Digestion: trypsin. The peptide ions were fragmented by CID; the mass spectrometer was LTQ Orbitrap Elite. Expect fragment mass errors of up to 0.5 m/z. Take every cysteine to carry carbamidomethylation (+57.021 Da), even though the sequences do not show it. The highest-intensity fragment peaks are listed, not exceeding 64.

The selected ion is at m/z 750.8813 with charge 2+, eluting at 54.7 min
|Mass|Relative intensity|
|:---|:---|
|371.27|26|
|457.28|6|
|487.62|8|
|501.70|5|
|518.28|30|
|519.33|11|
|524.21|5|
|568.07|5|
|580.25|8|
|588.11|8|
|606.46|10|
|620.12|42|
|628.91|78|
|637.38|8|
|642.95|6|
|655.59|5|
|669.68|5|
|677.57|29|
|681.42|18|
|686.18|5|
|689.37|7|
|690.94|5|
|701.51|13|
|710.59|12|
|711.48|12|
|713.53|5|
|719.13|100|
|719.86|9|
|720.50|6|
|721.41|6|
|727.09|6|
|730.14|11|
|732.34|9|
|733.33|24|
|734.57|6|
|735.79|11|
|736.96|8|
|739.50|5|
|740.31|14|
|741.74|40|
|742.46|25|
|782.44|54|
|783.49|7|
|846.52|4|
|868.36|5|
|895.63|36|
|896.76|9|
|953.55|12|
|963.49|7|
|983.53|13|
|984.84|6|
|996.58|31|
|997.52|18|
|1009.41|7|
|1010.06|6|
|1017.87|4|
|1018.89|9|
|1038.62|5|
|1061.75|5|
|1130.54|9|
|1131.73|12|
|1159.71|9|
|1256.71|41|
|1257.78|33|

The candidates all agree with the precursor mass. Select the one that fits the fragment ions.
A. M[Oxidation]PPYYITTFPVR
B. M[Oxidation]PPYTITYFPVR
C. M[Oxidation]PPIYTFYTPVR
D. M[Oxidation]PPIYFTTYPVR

B, i.e. M[Oxidation]PPYTITYFPVR. For the b and y ions, the match counts are 11 for A, 15 for B, 10 for C and 8 for D.

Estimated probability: 99%
Matched peaks:
ion	m/z
y(3)	371.27
y(4)	518.28
y(4) isotope	519.33
y(9)^2+	580.25
b(5)	606.46
y(10)^2+	628.91
y(11)^2+	677.57
y(5)	681.42
precursor-H2O^2+	741.74
y(6)	782.44
y(6) isotope	783.49
y(7)	895.63
y(7) isotope	896.76
b(8)	983.53
y(8)	996.58
y(8) isotope	997.52
b(9)	1130.54
y(9)	1159.71
y(10)	1256.71
y(10) isotope	1257.78